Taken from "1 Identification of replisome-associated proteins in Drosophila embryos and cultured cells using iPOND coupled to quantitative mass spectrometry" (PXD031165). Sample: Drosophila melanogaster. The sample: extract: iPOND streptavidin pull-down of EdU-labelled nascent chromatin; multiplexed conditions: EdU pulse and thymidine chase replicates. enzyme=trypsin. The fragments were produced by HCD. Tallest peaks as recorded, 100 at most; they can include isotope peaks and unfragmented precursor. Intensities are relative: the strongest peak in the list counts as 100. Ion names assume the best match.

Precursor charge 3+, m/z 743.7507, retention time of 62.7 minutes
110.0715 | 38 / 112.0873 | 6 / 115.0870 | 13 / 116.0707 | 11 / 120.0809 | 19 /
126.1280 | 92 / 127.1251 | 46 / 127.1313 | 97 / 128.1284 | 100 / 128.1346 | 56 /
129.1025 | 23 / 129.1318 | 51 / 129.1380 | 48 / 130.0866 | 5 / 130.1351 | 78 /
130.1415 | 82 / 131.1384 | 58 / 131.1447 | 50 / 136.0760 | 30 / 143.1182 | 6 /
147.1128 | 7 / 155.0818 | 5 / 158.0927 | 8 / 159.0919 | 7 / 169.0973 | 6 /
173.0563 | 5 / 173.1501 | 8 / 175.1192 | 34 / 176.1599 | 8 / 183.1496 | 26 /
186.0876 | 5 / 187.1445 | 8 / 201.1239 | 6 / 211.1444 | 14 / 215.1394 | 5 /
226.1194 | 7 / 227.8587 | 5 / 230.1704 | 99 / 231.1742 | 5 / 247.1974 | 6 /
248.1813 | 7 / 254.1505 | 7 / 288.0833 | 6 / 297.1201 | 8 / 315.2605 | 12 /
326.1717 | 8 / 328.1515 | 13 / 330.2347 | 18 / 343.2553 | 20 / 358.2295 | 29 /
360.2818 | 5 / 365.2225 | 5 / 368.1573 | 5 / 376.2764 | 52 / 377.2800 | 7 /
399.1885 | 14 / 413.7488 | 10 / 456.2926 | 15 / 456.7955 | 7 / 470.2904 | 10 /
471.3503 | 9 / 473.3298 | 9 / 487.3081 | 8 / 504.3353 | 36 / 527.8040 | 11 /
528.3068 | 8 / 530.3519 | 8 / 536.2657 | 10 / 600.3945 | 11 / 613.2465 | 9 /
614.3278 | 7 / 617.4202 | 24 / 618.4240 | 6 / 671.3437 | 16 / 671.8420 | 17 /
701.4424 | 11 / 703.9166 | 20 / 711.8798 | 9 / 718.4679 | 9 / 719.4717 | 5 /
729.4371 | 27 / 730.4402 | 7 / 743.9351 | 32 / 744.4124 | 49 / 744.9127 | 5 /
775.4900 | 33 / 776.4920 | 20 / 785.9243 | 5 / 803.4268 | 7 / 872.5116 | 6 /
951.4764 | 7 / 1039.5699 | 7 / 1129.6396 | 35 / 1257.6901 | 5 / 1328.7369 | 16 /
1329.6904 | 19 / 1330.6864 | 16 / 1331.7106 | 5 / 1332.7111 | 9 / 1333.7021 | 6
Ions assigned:
reporter ion	126.1280
reporter ion	127.1251
reporter ion	127.1313
reporter ion	128.1284
reporter ion	128.1346
reporter ion	129.1318
reporter ion	129.1380
reporter ion	130.1351
reporter ion	130.1415
reporter ion	131.1384
reporter ion	131.1447
whole tag	230.1704
whole tag isotope	231.1742
internal DGD	288.0833
internal PLD	326.1717
b4^2+	365.2225
y1	376.2764
y1 isotope	377.2800
b5^2+	413.7488
b6^2+	470.2904
b2	471.3503
y2-17	487.3081
y2	504.3353
b7^2+	527.8040
b7^2+ isotope	528.3068
b3	600.3945
internal PLDGDD	613.2465
y3	617.4202
y3 isotope	618.4240
b10^2+	671.3437
b10^2+ isotope	671.8420
y4-17	701.4424
y4	718.4679
y4 isotope	719.4717
b4	729.4371
b4 isotope	730.4402
y5	775.4900
y5 isotope	776.4920
Candidates, best first: {"IK[+229.1629]EEPLDGDDIGTLQK[+229.1629]": "secure"}
PTMs: a TMT 6/10/11-plex tag on K2 and a TMT 6/10/11-plex tag on K16 | Formula: C92[13C]8H167N21[15N]2O33 | Calculated monoisotopic mass: 2228.2306 Da | Explained intensity: 61% | Bond coverage: 12 of 15 | Measured neutral mass: 2228.230 Da | Order not shown by the fragments: I1-K2, G8-D10